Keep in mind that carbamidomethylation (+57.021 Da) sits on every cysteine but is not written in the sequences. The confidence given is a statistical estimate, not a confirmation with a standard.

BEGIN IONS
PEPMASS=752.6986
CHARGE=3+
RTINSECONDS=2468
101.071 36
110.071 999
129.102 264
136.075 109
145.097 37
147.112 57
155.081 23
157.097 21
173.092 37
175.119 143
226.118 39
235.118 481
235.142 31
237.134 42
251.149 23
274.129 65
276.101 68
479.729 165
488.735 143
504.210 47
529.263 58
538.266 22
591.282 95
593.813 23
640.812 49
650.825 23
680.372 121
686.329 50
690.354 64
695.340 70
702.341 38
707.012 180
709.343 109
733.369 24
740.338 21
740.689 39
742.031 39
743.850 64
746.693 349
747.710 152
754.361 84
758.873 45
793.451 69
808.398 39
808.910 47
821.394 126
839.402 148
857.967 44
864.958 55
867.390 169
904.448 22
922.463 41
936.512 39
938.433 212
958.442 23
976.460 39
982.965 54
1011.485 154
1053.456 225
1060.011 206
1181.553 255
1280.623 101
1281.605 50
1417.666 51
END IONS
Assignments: {"y1": 175.12, "y6": 695.34, "y8": 867.39, "y9": 938.43, "y10": 1053.46, "y11": 1181.55, "y11++": 591.28, "y12": 1280.62, "y12++": 640.81, "y13": 1417.67, "y13++": 709.34, "y14++": 758.87, "y15++": 808.40, "y18++": 982.97, "y19++": 1011.49, "y20++": 1060.01, "y20+++": 707.01, "b2": 235.12, "b7": 740.34, "b8": 839.40, "b9": 976.46, "b9++": 488.74, "b10++": 538.27, "b3-H2O": 274.13, "b8-H2O": 821.39, "b9-H2O": 958.44, "b9-H2O++": 479.73, "b10-H2O++": 529.26, "b11-NH3++": 593.81, "b12-H2O++": 650.83, "b14-H2O++": 743.85, "parent-H2O+++": 746.69, "internal AT-CO": 145.10, "internal PG": 155.08, "internal AT": 173.09, "internal VH": 237.13, "internal PGSFD": 504.21, "imm(H)": 110.07}
Peptide call: HPGSFDVVHVKDAN[+0.9840]GNSFATR
Confidence: 0.90
Other possibilities: HPGSFDVVHVKDANGN[+0.9840]SFATR (confidence 0.10)
Elemental formula: C98H146N30O32
Monoisotopic mass: 2255.0719 Da
Precursor error: +0.9 ppm
Matched intensity: 76%
Bonds covered: 13 of 20
Precursor neutral mass: 2255.074 Da

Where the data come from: The specimen is from Homo sapiens. Sample details: material: ejaculated spermatozoa. Protease used: trypsin. Ions fragmented via HCD.